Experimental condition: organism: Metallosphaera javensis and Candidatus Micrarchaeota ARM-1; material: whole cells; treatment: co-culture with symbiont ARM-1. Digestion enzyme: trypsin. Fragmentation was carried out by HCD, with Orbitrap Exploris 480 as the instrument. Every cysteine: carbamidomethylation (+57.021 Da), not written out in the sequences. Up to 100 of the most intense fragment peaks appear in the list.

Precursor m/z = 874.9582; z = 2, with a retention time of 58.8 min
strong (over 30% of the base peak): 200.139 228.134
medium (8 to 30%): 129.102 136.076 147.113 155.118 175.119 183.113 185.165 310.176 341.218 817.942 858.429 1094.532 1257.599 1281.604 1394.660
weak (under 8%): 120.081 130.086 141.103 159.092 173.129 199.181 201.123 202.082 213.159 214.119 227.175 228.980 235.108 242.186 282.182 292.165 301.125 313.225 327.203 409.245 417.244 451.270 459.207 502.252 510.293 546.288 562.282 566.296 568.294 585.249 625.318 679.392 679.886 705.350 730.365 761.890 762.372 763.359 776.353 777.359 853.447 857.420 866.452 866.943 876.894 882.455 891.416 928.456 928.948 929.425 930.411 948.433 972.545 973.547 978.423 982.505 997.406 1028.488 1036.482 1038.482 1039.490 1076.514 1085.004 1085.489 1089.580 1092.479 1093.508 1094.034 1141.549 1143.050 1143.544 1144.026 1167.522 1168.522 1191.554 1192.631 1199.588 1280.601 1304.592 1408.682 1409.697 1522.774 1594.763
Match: NIIKLEEEVDDLYR [0.99]
Modified residues: none | Chemical formula: C77H125N19O27 | Monoisotopic mass: 1747.8992 Da | Precursor mass error: +1.5 ppm | Bonds covered: 9 of 13 | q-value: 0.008 | Neutral mass: 1747.902 Da | Order not fixed by the main ion series: E7-D10, L12-Y13
Fragment matches: y1 +R at 175.12 | y3 +LY at 451.27 | y4 +D at 566.30 | y8 at 1038.48 | y9 +E at 1167.52 | y10 +L at 1280.60 | y11 +K at 1408.68 | y13²⁺ +II at 817.94 | b2 +NI at 228.13 | b3 +I at 341.22 | y6-H2O at 762.37 | y6-NH3 at 763.36 | y7-H2O at 891.42 | b11-NH3 at 1281.60 | a2 at 200.14 | a3 at 313.23 | prec-NH3²⁺ at 866.45 | II-CO internal at 199.18 | II internal at 227.18 | IK internal at 242.19 | imm. Y at 136.08 | y8 isotope at 1039.49